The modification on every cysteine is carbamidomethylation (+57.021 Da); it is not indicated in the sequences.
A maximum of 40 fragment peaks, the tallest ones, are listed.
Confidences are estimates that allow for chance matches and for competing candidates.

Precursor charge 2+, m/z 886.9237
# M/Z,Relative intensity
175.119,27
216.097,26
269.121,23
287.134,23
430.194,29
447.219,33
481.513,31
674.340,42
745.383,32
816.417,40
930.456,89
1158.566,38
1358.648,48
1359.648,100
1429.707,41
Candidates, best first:
* GASQAAEDINAAGGINGEK (almost certain, 99%)
Mods: none
Formula: C71H117N23O30
Bonds covered: 9 of 18
Order taken from the database: G1-S3, A6-E7, D8-I9, G13-I15, N16-K19
Peak annotations:
ion	m/z
y4+	447.219
y7+	674.340
y8+	745.383
y9+	816.417
y10+	930.456
y12+	1158.566
y14+	1358.648
y15+	1429.707
b3+	216.097
y4-NH3+	430.194
internal ASQ-H2O	269.121
internal ASQ	287.134

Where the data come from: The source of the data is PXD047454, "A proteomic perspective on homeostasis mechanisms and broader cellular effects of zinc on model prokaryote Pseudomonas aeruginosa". The sample material stems from Pseudomonas aeruginosa PAO1. Experimental condition: material: cells; medium: M9 minimal medium; time: 16 h (mid-log phase). The protease here was trypsin. Which instrument? Q Exactive.